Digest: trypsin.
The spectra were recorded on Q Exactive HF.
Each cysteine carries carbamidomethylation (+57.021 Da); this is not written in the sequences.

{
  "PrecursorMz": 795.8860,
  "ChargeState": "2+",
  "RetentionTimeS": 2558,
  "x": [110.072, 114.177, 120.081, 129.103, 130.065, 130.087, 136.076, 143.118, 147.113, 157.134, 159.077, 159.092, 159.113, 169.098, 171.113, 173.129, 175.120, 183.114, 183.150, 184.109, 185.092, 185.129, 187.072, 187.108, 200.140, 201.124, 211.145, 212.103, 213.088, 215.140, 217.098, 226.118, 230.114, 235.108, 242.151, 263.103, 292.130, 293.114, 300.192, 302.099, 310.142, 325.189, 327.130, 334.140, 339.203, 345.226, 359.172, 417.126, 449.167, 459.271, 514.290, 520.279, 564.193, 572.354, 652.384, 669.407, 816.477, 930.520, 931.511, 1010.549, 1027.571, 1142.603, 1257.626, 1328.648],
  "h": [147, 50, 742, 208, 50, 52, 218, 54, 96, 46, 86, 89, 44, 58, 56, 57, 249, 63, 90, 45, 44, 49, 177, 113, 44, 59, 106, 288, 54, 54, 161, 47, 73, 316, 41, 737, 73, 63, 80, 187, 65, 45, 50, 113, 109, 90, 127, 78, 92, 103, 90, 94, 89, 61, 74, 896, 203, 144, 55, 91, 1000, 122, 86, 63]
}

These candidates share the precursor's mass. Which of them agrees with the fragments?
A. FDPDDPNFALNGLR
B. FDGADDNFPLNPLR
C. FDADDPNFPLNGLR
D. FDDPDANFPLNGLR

C: FDADDPNFPLNGLR.

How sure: 99%
Explained peaks:
y9: 1027.571
y6: 669.407
F immonium: 120.081
b2: 263.103
a2: 235.108
internal PN: 212.103
y1: 175.120
y7: 816.477
internal DAD: 302.099
internal DA: 187.072
y8: 930.520
internal PNF: 359.172
y10: 1142.603
b3: 334.140
internal PL: 211.145
y4: 459.271
b4: 449.167
y9-NH3: 1010.549
internal PL-CO: 183.150
y3: 345.226
y9++: 514.290
b5: 564.193
internal DA-CO: 159.077
y11: 1257.626
internal DADD: 417.126
y6-NH3: 652.384
y5: 572.354
internal GL: 171.113
internal GL-CO: 143.118
internal DP: 213.088
internal DPN: 327.130
internal PN-CO: 184.109
internal PLN: 325.189
internal DP-CO: 185.092